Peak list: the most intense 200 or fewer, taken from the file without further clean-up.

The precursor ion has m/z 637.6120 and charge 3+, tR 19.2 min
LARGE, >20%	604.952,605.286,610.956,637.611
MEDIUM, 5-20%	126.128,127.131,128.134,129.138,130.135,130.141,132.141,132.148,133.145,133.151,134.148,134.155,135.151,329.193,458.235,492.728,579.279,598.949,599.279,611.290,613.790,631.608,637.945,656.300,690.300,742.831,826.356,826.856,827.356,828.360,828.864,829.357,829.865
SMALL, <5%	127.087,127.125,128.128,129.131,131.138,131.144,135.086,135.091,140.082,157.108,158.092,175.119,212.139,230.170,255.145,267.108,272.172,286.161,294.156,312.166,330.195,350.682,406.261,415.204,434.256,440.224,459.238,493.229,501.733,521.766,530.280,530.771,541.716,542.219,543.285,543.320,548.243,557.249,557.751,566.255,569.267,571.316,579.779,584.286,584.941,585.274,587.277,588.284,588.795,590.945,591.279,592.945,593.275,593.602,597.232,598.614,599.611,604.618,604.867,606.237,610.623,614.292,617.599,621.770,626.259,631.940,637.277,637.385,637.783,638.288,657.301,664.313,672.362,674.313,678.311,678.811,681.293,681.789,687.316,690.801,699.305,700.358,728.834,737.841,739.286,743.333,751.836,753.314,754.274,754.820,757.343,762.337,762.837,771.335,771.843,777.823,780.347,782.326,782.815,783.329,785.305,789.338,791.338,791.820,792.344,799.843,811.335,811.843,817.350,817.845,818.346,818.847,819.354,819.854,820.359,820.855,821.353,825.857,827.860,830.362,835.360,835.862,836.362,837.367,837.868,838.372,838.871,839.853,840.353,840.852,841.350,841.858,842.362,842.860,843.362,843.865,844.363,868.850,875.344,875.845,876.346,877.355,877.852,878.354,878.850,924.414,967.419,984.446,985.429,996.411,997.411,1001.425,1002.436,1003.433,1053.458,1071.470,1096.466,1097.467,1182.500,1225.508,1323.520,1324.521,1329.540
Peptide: [TMTpro]-EHEEGRDS[Phospho]EEGPR - 99%
PTMs: a TMTpro tag on the N-terminus and phosphorylation on S8
Formula: C67[13C]7H117N22[15N]2O33P
Error: +0.7 ppm
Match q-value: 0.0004
Observed mass: 1909.814 Da
Order taken from the database: G5-R6
Marked peaks: 126.128 -> reporter ion, 127.125 -> reporter ion, 127.131 -> reporter ion, 128.128 -> reporter ion, 128.134 -> reporter ion, 129.131 -> reporter ion, 129.138 -> reporter ion, 130.135 -> reporter ion, 130.141 -> reporter ion, 131.138 -> reporter ion, 131.144 -> reporter ion, 132.141 -> reporter ion, 132.148 -> reporter ion, 133.145 -> reporter ion, 133.151 -> reporter ion, 134.148 -> reporter ion, 134.155 -> reporter ion, 135.151 -> reporter ion, 157.108 -> y1-18, 158.092 -> y1-17, 175.119 -> y1, 255.145 -> y2-17, 267.108 -> HE internal, 272.172 -> y2, 286.161 -> b2(2+), 312.166 -> y3-17, 329.193 -> y3, 330.195 -> y3 isotope, 350.682 -> b3(2+), 406.261 -> a1, 415.204 -> b4(2+), 434.256 -> b1, 440.224 -> y4-18, 458.235 -> y4, 459.238 -> y4 isotope, 492.728 -> y9-98(2+), 493.229 -> y9-98(2+) isotope, 521.766 -> b6(2+), 541.716 -> y9(2+), 542.219 -> y9(2+) isotope, 543.320 -> a2, 557.249 -> y10-98(2+), 557.751 -> y10-98(2+) isotope, 569.267 -> y5-18, 571.316 -> b2, 579.279 -> b7(2+), 579.779 -> b7(2+) isotope, 587.277 -> y5, 588.284 -> y5 isotope, 597.232 -> y10-18(2+), 604.952 -> precursor-98(3+), 605.286 -> precursor-98(3+) isotope, 606.237 -> y10(2+), 613.790 -> b8-98(2+), 614.292 -> b8-98(2+) isotope, 621.770 -> y11-98(2+), 631.608 -> precursor-18(3+), 631.940 -> precursor-18(3+) isotope, 637.611 -> precursor(3+), 637.945 -> precursor(3+) isotope, 656.300 -> y6-98, 657.301 -> y6-98 isotope, 672.362 -> a3, 678.311 -> b9-98(2+), 678.811 -> b9-98(2+) isotope, 690.300 -> y12-98(2+), 690.801 -> y12-98(2+) isotope, 700.358 -> b3, 739.286 -> y12(2+), 742.831 -> b10-98(2+), 743.333 -> b10-98(2+) isotope, 754.274 -> y6, 782.815 -> b10-18(2+), 791.820 -> b10(2+), 868.850 -> b12(2+), 984.446 -> y9-98

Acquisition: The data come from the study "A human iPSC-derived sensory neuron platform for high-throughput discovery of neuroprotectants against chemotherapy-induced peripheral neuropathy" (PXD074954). Sample source (organism): Homo sapiens. Sample details: run type: fraction series; extract: Fe-NTA phosphopeptide enrichment; fraction: 17. Digestion enzyme: trypsin. Instrument: Orbitrap Ascend; fragmentation: HCD.